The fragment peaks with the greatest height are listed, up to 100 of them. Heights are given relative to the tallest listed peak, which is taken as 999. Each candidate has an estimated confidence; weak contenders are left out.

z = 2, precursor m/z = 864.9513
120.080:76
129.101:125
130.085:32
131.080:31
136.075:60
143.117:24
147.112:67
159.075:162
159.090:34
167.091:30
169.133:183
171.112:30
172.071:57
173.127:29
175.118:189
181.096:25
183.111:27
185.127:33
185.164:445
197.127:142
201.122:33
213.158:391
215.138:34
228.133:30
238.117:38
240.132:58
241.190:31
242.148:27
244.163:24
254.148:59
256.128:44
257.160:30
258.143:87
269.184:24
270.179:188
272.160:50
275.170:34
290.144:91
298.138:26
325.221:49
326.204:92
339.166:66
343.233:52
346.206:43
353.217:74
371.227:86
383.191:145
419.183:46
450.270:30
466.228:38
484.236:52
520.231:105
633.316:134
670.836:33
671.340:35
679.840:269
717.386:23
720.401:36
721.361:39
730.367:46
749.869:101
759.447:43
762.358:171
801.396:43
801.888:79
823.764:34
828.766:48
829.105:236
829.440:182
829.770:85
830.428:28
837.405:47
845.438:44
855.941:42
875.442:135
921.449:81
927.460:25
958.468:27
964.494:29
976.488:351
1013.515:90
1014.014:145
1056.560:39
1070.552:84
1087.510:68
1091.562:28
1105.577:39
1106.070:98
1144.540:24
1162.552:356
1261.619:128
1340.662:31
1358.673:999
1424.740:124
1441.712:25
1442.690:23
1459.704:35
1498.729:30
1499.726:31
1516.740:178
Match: VLGTPVE[Carbamidomethyl]TIELTEDR (prob. 90%)
PTMs: carbamidomethylation on E7
Chemical formula: C74H125N19O28
Matched intensity: 65%
Cleavages seen: 13 of 14
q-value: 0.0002
Protein: Multifunctional protein CAD (CAD, P27708)
Location: 501-515
Organism: Homo sapiens
Neutral mass: 1727.888 Da
Fragment assignments:
| m/z | ion |
|---|---|
| 175.118 | y1 |
| 290.144 | y2 |
| 419.183 | y3 |
| 520.231 | y4 |
| 633.316 | y5 |
| 762.358 | y6 |
| 875.442 | y7 |
| 976.488 | y8 |
| 1162.552 | y9 |
| 1261.619 | y10 |
| 1358.673 | y11 |
| 679.840 | y11(2+) |
| 730.367 | y12(2+) |
| 1516.740 | y13 |
| 213.158 | b2 |
| 270.179 | b3 |
| 371.227 | b4 |
| 1144.540 | y9-H2O |
| 1340.662 | y11-H2O |
| 670.836 | y11-H2O(2+) |
| 1441.712 | y12-H2O |
| 1442.690 | y12-NH3 |
| 721.361 | y12-H2O(2+) |
| 1498.729 | y13-H2O |
| 1499.726 | y13-NH3 |
| 749.869 | y13-H2O(2+) |
| 353.217 | b4-H2O |
| 450.270 | b5-H2O |
| 185.164 | a2 |
| 343.233 | a4 |
| 855.941 | prec-H2O(2+) |
| 131.080 | int(GT-CO) |
| 143.117 | int(LG-CO) |
| 159.075 | int(GT) |
| 169.133 | int(PV-CO) |
| 171.112 | int(LG) |
| 197.127 | int(PV) |
| 215.138 | int(TI) |
| 238.117 | int(GTP-H2O) |
| 254.148 | int(LGT-H2O) |
| 256.128 | int(GTP) |
| 272.160 | int(LGT) |
| 383.191 | int(PVE[Carbamidomethyl]) |
| 484.236 | int(TPVE[Carbamidomethyl]) |
| 671.340 | y11-H2O(2+)+i |

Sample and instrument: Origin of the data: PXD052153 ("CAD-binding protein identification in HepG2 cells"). Species sampled: Homo sapiens. The study asks how CAD (trifunctional carbamoyl-phosphate synthase, aspartate transcarbamoylase, dihydroorotase) promotes cancer cell proliferation. FLAG-tagged CAD was affinity-purified from stably expressing HepG2 cells, and co-purifying proteins were identified by tandem mass spectrometry. Experimental condition: strain: HepG2; material: cell lysate; genotype: stable expression of FLAG-tagged CAD; treatment: pull-down with bait FLAG-CAD; extract: anti-FLAG M2 affinity purification, on-bead tryptic digest. The sample was digested using trypsin. Fragment spectra were generated by HCD and measured on Q Exactive.